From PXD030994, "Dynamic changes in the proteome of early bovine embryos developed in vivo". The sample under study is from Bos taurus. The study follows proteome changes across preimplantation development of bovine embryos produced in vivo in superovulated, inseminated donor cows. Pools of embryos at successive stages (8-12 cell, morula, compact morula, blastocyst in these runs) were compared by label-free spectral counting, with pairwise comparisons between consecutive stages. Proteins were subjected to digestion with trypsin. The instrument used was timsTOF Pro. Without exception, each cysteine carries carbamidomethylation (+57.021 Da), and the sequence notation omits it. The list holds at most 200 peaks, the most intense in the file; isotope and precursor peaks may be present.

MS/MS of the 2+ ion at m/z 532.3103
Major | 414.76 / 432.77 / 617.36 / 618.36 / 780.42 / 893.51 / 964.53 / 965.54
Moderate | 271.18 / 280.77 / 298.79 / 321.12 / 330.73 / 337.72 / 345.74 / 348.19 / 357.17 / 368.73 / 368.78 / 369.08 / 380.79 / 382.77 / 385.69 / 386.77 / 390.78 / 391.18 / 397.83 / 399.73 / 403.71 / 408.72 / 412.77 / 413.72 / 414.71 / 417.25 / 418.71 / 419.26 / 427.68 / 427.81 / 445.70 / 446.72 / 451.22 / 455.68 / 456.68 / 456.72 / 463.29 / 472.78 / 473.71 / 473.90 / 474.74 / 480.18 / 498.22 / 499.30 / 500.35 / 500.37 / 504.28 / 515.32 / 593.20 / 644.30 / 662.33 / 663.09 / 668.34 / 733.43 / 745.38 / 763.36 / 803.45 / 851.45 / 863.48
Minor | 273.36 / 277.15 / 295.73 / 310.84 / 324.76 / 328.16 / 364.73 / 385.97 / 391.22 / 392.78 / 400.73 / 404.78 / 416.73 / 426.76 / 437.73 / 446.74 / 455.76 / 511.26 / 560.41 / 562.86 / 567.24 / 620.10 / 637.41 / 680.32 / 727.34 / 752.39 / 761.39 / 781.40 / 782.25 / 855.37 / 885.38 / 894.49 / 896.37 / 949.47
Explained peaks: 417.25 y3 +ERL | 504.28 y4 +S | 617.36 y5 +L | 780.42 y6 +Y | 893.51 y7 +I | 964.53 y8 +A | 271.18 y2-17 | 348.19 int(AIY) | 618.36 y5 isotope | 965.54 y8 isotope
Possible identities: {"VAIYLSERL": "very strong, 99%"}
Mods: none
Share of listed intensity explained: 35%
Cleavages seen: 6 of 8
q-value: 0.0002
Source protein: NADPH-dependent 3-demethoxyubiquinone 3-hydroxylase, mitochondrial (COQ7, Q2TBW2)
Residues: 209-217
Observed mass: 1062.606 Da